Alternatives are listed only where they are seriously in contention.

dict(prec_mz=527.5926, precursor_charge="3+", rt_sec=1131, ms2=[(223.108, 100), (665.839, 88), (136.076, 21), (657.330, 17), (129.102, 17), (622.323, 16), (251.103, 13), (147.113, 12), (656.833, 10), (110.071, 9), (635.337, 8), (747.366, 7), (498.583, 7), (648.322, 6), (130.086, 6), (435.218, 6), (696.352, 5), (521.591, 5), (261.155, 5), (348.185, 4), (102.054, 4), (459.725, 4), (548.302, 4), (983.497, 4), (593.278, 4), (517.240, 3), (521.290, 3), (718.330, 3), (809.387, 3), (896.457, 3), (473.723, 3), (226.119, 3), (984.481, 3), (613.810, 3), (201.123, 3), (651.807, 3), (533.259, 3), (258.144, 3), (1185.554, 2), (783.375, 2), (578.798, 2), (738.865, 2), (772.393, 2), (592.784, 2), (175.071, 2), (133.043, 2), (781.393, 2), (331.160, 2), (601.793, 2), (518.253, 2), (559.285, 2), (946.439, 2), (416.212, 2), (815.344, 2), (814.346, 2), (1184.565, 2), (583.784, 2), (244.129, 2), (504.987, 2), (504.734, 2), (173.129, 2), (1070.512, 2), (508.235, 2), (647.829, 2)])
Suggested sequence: SYSSDRIHSLSSNK
Confidence in the match: 0.99
Competing matches: none close
Chemical formula: C65H105N21O25
Calculated mass: 1579.7590 Da
Bonds covered: 12 of 13
Source protein: Sorbin and SH3 domain-containing protein 2 (SORBS2, O94875)
Species: Homo sapiens
Observed mass: 1579.756 Da
Stretches of unproven order: R6-I7
Fragment assignments: 147.113 [y1 +K], 261.155 [y2 +N], 348.185 [y3 +S], 435.218 [y4 +S], 548.302 [y5 +L], 635.337 [y6 +S], 772.393 [y7 +H], 521.290 [y9^2+ +RI], 578.798 [y10^2+ +D], 622.323 [y11^2+ +S], 665.839 [y12^2+ +S], 747.366 [y13^2+ +Y], 498.583 [y13^3+], 251.103 [b2 +SY], 809.387 [b7], 946.439 [b8 +H], 473.723 [b8^2+], 517.240 [b9^2+ +S], 129.102 [y1-18], 130.086 [y1-17], 244.129 [y2-17], 331.160 [y3-17], 613.810 [y11-17^2+], 656.833 [y12-18^2+], 657.330 [y12-17^2+], 738.865 [y13-17^2+], 508.235 [b9-18^2+], 651.807 [b12-18^2+], 223.108 [a2], 521.591 [p-18^3+], 173.129 [internal SL-28], 175.071 [internal SS], 201.123 [internal SL], 110.071 [immonium H], 136.076 [immonium Y]

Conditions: Taxonomy: Homo sapiens. Tandem mass spectra were obtained by HCD.